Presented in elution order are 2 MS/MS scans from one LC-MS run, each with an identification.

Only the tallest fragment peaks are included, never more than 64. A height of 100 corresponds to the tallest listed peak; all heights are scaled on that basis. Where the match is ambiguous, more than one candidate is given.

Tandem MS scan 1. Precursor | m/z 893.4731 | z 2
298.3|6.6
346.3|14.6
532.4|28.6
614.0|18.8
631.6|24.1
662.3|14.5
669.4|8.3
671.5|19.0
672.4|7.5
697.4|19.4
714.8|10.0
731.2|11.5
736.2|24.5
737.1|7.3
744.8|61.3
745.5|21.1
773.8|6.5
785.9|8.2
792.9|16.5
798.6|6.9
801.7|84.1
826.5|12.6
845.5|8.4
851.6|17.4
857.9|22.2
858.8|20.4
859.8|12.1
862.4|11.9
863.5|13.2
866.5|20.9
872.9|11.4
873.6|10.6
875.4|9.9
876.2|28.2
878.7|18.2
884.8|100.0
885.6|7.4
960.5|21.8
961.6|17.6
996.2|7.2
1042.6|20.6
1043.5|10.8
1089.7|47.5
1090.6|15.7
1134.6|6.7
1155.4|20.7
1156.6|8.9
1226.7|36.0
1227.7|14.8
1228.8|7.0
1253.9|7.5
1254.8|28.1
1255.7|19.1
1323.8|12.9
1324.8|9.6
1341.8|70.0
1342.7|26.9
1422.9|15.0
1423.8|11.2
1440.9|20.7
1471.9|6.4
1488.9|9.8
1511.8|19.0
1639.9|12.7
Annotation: 346.3 = y3+ +AQK, 532.4 = y5+ +SV, 631.6 = y6+ +V, 873.6 = y8+ +EI, 960.5 = y9+ +S, 1089.7 = y10+ +E, 1226.7 = y11+ +H, 614.0 = y11++, 1341.8 = y12+ +N(+0.98), 1488.9 = y13+ +F, 801.7 = y14++ +L, 298.3 = b3+ +AIL, 697.4 = b6+ +FN(+0.98)H, 826.5 = b7+ +E, 1042.6 = b9+ +SE, 1254.8 = b11+ +IV, 1440.9 = b13+ +SV, 1511.8 = b14+ +A, 1639.9 = b15+ +Q, 1471.9 = y13-NH3+, 1422.9 = b13-H2O+, 798.6 = a7+, 671.5 = y12++ or b12++, 744.8 = y13++ or y7+, 1323.8 = b12-H2O+ or y12-H2O+, 884.8 = precursor-H2O++, 1043.5 = b9+ iso1, 1090.6 = y10+ iso1, 1227.7 = y11+ iso1, 1255.7 = b11+ iso1, 1342.7 = y12+ iso1
Likeliest peptide: AILFN(+0.98)HESEIVSVAQK, probability 0.95
Mass error: +0.4 ppm; Backbone bonds with an ion: 13 of 15; Source protein: Glycerol kinase (glpK, A0AAC9W3D5); Location: 18-33

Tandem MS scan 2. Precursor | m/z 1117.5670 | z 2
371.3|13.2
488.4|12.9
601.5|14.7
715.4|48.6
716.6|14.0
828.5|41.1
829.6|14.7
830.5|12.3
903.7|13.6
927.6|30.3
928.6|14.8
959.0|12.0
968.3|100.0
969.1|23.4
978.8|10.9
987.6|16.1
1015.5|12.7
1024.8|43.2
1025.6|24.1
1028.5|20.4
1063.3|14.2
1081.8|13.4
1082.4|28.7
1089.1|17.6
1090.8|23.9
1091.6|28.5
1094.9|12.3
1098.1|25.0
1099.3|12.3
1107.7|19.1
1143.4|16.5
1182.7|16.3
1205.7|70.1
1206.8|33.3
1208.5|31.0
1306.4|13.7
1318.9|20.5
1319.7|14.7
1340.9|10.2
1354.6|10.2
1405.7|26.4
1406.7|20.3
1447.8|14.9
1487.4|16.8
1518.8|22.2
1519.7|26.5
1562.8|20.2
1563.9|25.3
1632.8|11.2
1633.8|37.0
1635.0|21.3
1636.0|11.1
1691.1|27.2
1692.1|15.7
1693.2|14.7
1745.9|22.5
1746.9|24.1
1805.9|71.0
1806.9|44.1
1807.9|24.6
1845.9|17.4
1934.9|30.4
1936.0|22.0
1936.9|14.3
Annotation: 488.4 = y4+, 601.5 = y5+ +I, 715.4 = y6+ +N, 828.5 = y7+ +I, 927.6 = y8+ +V, 1090.8 = y9+ +Y, 1205.7 = y10+ +D, 1318.9 = y11+ +I, 1447.8 = y12+ +E, 1562.8 = y13+ +D, 1633.8 = y14+ +A, 1805.9 = y16+ +N(+0.98)G, 903.7 = y16++, 1934.9 = y17+ +E, 968.3 = y17++, 1024.8 = y18++ +I, 1028.5 = b10+, 1143.4 = b11+ +D, 1306.4 = b12+ +Y, 1405.7 = b13+ +V, 1518.8 = b14+ +I, 1632.8 = b15+ +N, 1745.9 = b16+ +I, 371.3 = y3-H2O+, 1015.5 = y18-H2O++, 716.6 = y6+ iso1, 829.6 = y7+ iso1, 928.6 = y8+ iso1, 1206.8 = y10+ iso1, 1406.7 = b13+ iso1, 1635.0 = y14+ iso1, 1746.9 = b16+ iso1, 1806.9 = y16+ iso1, 1936.0 = y17+ iso1
Likeliest peptide: NAIEN(+0.98)GADEIDYVINIVELK as its M+1 isotope, probability 0.90
Backbone bonds with an ion: 14 of 19

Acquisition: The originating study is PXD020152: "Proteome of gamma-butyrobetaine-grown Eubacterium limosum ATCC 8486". The origin of the sample is Eubacterium limosum. Proteome of Eubacterium limosum grown on gamma-butyrobetaine to identify enzymes for its demethylation. Four biological replicate cultures were analyzed; comparison to lactate-grown cells comes from earlier datasets. enzyme=trypsin. Mass spectrometer: Orbitrap Fusion. Fragment m/z values are accurate only to about 0.5.